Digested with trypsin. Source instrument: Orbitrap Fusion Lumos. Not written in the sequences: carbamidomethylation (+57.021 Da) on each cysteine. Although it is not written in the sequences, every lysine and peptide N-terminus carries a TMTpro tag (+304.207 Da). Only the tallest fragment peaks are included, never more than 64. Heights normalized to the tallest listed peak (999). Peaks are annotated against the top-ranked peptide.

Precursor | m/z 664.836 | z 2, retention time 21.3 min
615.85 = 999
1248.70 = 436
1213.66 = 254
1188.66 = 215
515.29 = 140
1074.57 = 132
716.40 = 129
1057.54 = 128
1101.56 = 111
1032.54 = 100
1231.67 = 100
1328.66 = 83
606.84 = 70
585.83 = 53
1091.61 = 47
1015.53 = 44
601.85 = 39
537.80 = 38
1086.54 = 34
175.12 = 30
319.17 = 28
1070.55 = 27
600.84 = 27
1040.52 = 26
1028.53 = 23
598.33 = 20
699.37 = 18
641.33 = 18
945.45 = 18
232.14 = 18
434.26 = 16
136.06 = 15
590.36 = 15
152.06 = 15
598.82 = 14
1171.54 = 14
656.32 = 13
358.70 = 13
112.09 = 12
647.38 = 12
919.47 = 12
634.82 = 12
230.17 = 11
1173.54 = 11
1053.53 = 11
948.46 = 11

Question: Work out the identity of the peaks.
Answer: imm(R-NH3) at 112.09; y1 at 175.12; y2 at 232.14; y3 at 319.17; b4-H3PO4²⁺ at 358.70; b1 at 434.26; y5 at 515.29; b2 at 590.36; parent-H3PO4²⁺ at 615.85; y7-H3PO4 at 641.33; b3 at 647.38; parent-NH3²⁺ at 656.32; b4-H3PO4 at 716.40; parent at 1328.66

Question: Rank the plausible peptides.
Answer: ERGS[+79.9663]PVSGR 99%

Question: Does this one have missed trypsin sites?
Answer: After R2; 1 in total.

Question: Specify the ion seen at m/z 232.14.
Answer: That peak, m/z 232.14, is y2: the last 2 residues (GR), charge 1+.

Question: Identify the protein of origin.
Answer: Brefeldin A-inhibited guanine nucleotide-exchange protein 2 (Arfgef2, A2A5R2), residues 273 to 281.